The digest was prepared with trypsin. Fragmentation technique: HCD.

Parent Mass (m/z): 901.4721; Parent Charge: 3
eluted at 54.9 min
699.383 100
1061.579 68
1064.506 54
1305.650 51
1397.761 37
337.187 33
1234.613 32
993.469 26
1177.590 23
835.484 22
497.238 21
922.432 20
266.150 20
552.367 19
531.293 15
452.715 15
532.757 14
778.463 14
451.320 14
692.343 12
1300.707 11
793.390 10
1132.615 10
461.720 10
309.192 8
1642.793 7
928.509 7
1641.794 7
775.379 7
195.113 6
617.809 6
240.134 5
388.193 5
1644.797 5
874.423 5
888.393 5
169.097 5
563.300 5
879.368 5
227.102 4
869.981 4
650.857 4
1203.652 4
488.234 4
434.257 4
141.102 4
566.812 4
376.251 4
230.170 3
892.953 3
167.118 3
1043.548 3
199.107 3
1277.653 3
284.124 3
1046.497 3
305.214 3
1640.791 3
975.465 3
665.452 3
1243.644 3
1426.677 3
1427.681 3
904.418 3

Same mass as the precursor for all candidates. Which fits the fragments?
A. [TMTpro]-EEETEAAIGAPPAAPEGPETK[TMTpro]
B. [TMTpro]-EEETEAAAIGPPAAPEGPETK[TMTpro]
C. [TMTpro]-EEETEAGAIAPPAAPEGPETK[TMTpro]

Answer A: [TMTpro]-EEETEAAIGAPPAAPEGPETK[TMTpro]. The b and y ions that match come to 23 for A, 21 for B and 21 for C.

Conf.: very high
Labelled peaks: 141.102 -> AP-CO internal | 167.118 -> PP-CO internal | 169.097 -> AP internal | 195.113 -> PP internal | 199.107 -> PE-CO internal | 227.102 -> PE internal | 240.134 -> PAA internal | 266.150 -> APP internal | 284.124 -> PEG internal | 305.214 -> intact tag | 337.187 -> APPA internal | 434.257 -> b1+ | 451.320 -> y1+ | 531.293 -> y7++ | 552.367 -> y2+ | 563.300 -> b2+ | 566.812 -> y8++ | 650.857 -> y10++ | 692.343 -> b3+ | 699.383 -> y11++ | 775.379 -> b4-H2O+ | 778.463 -> y4+ | 793.390 -> b4+ | 835.484 -> y5+ | 904.418 -> b5-H2O+ | 922.432 -> b5+ | 975.465 -> b6-H2O+ | 993.469 -> b6+ | 1046.497 -> b7-H2O+ | 1061.579 -> y7+ | 1064.506 -> b7+ | 1132.615 -> y8+ | 1177.590 -> b8+ | 1203.652 -> y9+ | 1234.613 -> b9+ | 1277.653 -> a10+ | 1300.707 -> y10+ | 1305.650 -> b10+ | 1397.761 -> y11+